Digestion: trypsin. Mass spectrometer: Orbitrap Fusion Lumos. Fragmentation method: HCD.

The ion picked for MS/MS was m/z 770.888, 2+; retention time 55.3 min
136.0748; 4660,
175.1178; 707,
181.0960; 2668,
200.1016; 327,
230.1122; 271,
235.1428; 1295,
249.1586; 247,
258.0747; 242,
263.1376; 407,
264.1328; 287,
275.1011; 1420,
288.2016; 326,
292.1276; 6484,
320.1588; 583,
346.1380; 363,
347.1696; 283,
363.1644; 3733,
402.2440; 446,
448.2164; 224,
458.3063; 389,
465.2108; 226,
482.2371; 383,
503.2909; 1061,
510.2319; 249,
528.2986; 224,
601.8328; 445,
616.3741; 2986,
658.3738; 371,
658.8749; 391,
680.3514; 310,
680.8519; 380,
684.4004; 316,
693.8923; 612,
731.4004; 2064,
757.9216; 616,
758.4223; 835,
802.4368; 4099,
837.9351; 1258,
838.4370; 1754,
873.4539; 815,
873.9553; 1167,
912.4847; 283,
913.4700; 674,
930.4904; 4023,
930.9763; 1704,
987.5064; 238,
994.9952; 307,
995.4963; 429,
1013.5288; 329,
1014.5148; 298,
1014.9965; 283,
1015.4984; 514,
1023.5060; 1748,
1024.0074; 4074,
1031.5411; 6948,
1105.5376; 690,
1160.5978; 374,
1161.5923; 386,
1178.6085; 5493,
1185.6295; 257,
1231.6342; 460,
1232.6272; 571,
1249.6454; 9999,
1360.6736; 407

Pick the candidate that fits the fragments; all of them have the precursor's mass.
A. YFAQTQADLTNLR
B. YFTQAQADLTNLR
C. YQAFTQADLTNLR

C

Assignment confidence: very high, 99%
Interpreted peaks: [(136.07, "Y immonium"), (175.12, "y1"), (200.10, "int(QA)"), (230.11, "int(TQ)"), (264.13, "a2"), (275.10, "b2-NH3"), (288.20, "y2"), (292.13, "b2"), (320.16, "int(AFT)"), (346.14, "b3-NH3"), (347.17, "int(QAF)"), (363.16, "b3"), (402.24, "y3"), (448.22, "int(QAFT)"), (482.24, "a4"), (503.29, "y4"), (510.23, "b4"), (616.37, "y5"), (680.35, "y12-H2O++"), (680.85, "y12-H2O++ M+1"), (731.40, "y6"), (802.44, "y7"), (912.48, "y8-H2O"), (913.47, "y8-NH3"), (930.49, "y8"), (1013.53, "y9-H2O"), (1014.51, "y9-NH3"), (1031.54, "y9"), (1160.60, "y10-H2O"), (1161.59, "y10-NH3"), (1178.61, "y10"), (1231.63, "y11-H2O"), (1232.63, "y11-NH3"), (1249.65, "y11"), (1360.67, "y12-NH3")]